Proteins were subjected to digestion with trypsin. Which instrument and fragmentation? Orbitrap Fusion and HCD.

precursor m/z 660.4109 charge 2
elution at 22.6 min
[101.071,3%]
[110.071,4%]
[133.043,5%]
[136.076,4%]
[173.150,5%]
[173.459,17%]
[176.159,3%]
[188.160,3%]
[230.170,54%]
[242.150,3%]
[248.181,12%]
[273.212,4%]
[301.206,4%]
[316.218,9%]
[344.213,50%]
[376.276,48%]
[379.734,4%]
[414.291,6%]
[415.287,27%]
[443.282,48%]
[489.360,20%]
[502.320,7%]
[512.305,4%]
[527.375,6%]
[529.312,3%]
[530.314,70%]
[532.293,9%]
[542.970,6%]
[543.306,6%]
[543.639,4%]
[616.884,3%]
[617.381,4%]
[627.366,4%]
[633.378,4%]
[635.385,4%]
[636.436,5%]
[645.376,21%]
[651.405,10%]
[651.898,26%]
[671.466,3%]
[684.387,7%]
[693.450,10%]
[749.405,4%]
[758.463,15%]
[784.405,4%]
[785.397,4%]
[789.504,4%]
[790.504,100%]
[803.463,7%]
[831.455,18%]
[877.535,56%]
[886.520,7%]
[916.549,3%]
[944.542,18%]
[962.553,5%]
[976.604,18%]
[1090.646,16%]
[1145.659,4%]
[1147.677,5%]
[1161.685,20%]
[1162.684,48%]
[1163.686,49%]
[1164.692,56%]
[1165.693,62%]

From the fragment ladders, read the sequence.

The precursor has m/z 660.4109 and charge 2+, which gives a neutral mass of 1318.807 Da.

y fragments, read from the C-terminus, starting with one water and one proton (19.018):
y1 376.276: +357.258 = K(+229.16)
y2 489.360: +113.084 = L/I
y4 693.450: +204.090 = possibly F + G
y5 790.504: +97.054 = P
y6 877.535: +87.031 = S
y7 976.604: +99.069 = V
How far from the last y ion to MH+? 343.21 = N with the terminal +229.16

b series, read from the N-terminus, starting from a proton (1.007):
b1 344.213: +343.206 = N with the terminal +229.16
b2 443.282: +99.069 = V
b3 530.314: +87.032 = S
b4 627.366: +97.052 = P
b5 684.387: +57.021 = G
b6 831.455: +147.068 = F
b7 944.542: +113.087 = L/I
What is left from the last b ion to MH+ less water: 357.26 = K(+229.16)

[TMT6plex]-NVSPGFIK[TMT6plex] matches; calculated mass 1318.801 Da. The mass differences alone cannot distinguish L from I.

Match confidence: 99%
Peak assignments:
y1	376.276
y2	489.360
y4	693.450
y5	790.504
y6	877.535
y7	976.604
b1	344.213
b2	443.282
b3	530.314
b4	627.366
b5	684.387
b6	831.455
b7	944.542
b3-H2O	512.305
a1	316.218
a2	415.287
a3	502.320
a6	803.463
a7	916.549
prec-H2O++	651.405
prec-NH3++	651.898
cleaved tag	230.170